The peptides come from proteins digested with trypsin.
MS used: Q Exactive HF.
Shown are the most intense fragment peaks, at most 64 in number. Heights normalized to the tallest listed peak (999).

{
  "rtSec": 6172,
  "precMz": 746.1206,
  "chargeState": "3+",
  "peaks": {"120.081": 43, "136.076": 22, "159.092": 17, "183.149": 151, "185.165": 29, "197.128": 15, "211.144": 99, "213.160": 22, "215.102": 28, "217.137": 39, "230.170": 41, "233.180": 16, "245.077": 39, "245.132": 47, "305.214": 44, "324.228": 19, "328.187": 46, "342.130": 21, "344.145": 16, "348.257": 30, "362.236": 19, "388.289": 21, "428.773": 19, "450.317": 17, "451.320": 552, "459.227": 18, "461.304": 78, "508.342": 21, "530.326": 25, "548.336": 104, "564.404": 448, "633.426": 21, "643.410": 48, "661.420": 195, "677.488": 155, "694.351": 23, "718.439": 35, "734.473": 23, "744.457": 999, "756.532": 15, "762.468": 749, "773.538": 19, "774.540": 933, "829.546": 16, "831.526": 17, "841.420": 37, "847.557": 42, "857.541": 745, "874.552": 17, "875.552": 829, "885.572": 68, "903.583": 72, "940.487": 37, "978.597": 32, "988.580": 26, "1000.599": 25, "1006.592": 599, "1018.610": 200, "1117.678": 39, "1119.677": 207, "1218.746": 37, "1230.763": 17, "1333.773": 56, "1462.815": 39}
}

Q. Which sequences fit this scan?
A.
* [TMTpro]-GVSLTLMLVDEPLLK[TMTpro] (99%)

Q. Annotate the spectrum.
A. y1 (451.320), y2 (564.404), y3 (677.488), y4 (774.540), y5 (903.583), y6 (1018.610), y7 (1117.678), y8 (1230.763), b1 (362.236), b2 (461.304), b3 (548.336), b4 (661.420), b5 (762.468), b6 (875.552), b7 (1006.592), b8 (1119.677), b9 (1218.746), b10 (1333.773), b11 (1462.815), y4-H2O (756.532), y5-H2O (885.572), y6-H2O (1000.599), b3-H2O (530.326), b4-H2O (643.410), b5-H2O (744.457), b6-H2O (857.541), b7-H2O (988.580), a4 (633.426), a5 (734.473), a6 (847.557), a7 (978.597), PL-CO internal (183.149), LV-CO internal (185.165), PL internal (211.144), LV internal (213.160), VD internal (215.102), LM-CO internal (217.137), DE internal (245.077), LM internal (245.132), PLL internal (324.228), LVD internal (328.187), DEP internal (342.130), VDE internal (344.145), MLVD internal (459.227), whole tag (305.214)